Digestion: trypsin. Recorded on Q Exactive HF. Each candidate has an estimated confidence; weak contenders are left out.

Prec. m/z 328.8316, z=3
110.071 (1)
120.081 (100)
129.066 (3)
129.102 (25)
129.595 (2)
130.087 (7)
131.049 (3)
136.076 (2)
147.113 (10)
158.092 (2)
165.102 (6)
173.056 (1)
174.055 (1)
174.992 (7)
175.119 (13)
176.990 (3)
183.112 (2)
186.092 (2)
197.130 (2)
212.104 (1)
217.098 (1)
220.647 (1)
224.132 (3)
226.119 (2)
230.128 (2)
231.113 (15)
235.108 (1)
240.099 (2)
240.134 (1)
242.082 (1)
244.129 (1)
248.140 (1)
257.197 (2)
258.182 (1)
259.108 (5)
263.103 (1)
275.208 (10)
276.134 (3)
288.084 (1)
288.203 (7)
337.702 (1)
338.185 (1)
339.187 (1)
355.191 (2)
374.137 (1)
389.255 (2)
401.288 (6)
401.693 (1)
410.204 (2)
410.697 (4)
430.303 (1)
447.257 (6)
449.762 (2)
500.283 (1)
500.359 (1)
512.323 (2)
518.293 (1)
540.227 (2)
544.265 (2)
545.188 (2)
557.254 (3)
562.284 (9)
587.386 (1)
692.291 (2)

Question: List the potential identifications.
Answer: FQFDGDKK
Estimated confidence: firm, 99%
Runners-up: n/a

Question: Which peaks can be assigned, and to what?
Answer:
ion	m/z
y1	147.113
y2	275.208
y4	447.257
y4++	224.132
y5	562.284
b2	276.134
y1-H2O	129.102
y1-NH3	130.087
y2-H2O	257.197
y2-NH3	258.182
y2-NH3++	129.595
y7-H2O++	410.204
y7-NH3++	410.697
b2-NH3	259.108
a2	248.140
int DG	173.056
int FD-CO	235.108
int DK	244.129
int FD	263.103
int DGD	288.084
imm(F)	120.081